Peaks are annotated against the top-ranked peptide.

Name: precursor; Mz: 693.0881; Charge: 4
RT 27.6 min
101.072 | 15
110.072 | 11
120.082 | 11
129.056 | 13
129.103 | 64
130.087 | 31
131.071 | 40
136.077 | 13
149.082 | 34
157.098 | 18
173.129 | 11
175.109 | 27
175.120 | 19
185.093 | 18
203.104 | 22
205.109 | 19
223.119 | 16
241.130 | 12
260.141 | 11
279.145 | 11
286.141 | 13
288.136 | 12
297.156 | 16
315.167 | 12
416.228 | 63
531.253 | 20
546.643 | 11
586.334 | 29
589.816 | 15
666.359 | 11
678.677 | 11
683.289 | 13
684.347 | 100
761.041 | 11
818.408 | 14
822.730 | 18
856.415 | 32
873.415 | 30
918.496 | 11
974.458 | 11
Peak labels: 175.11 a2+, 175.12 y1+, 185.09 b2-H2O+, 203.10 b2+, 260.14 int(TW-CO), 286.14 b3-H2O+, 288.14 int(TW), 416.23 y4+, 531.25 y5+, 666.36 int(PRVPSE), 684.35 y20+++, 822.73 y23+++, 856.42 y24+++, 873.42 y9+, 974.46 y10+
Likeliest peptide: TTTWNDPRVPSEGPKETPSSAN(deam)GPSR (confidence 90%)
Mods: deamidation on N22
Molecular formula: C116H181N35O44
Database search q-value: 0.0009
Protein: BAG family molecular chaperone regulator 3 (BAG3, O95817)
Protein positions: 46-71
Taxon: Homo sapiens
Order not fixed by the main ion series: W4-D6, P7-E16, P18-A21, G23-S25

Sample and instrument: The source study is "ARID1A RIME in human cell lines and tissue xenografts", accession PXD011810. Sample origin: Homo sapiens. Sample conditions: treatment: BRG1 immunoprecipitation; extract: chromatin-bound proteins (RIME); method: Q Exactive HF, data-dependent MS2, label-free. Protein digestion was performed with trypsin. Fragmentation was carried out by HCD.